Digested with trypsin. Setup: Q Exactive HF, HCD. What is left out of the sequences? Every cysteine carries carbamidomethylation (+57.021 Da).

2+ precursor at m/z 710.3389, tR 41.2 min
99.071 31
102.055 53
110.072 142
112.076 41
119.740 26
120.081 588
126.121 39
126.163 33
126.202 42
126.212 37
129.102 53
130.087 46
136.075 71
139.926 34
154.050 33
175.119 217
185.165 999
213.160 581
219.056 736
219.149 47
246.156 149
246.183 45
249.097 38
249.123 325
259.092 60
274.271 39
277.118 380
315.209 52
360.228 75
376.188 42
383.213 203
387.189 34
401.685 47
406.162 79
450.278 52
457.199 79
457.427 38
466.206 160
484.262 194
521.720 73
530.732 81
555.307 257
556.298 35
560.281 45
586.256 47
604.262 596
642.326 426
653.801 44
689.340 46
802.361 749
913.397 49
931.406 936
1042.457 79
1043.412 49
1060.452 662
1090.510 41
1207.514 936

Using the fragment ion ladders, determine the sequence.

For precursor m/z 710.3389 and charge 2+: neutral mass 1418.663 Da.

In the y series, reading runs from the C-terminus and begins at water plus a proton (19.018):
y1 175.119: +156.101 = R
y2 246.156: +71.037 = A
y3 383.213: +137.057 = H
y4 484.262: +101.049 = T
y6 642.326: +158.064 = maybe A + S, or G + T; order not shown
y7 802.361: +160.035 = C(+57.02)
y8 931.406: +129.045 = E
y9 1060.452: +129.046 = E
y10 1207.514: +147.062 = F
Subtract the last y ion from the whole peptide (MH+): 212.16 = maybe L/I + V; order not shown

Reading the b ions from the N-terminus, with a proton (1.007) as the start:
b2 213.160: +212.153 = maybe L/I + V; order not shown
b3 360.228: +147.068 = F

So far the sequence reads <gap 212.153>FEEC<gap 158.064>THAR, with masses in place of the unread parts.

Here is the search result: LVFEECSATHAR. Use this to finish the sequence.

The gap of 212.153 is LV, calculated 212.152.
The gap of 158.064 is SA, calculated 158.069.
Total: 1418.661 Da calculated, 1418.663 Da from the precursor.

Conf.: high
Peak identities:
- 175.12: y1 +R
- 246.16: y2 +A
- 383.21: y3 +H
- 484.26: y4 +T
- 642.33: y6 +SA
- 802.36: y7 +C
- 401.69: y7²⁺
- 931.41: y8 +E
- 466.21: y8²⁺
- 1060.45: y9 +E
- 530.73: y9²⁺
- 1207.51: y10 +F
- 604.26: y10²⁺
- 653.80: y11²⁺ +V
- 213.16: b2 +LV
- 360.23: b3 +F
- 913.40: y8-H2O
- 457.20: y8-H2O²⁺
- 1043.41: y9-NH3
- 521.72: y9-H2O²⁺
- 185.17: a2
- 249.12: FE-CO internal
- 259.09: EE internal
- 277.12: FE internal
- 376.19: VFE internal
- 406.16: FEE internal
- 102.06: imm. E
- 110.07: imm. H
- 120.08: imm. F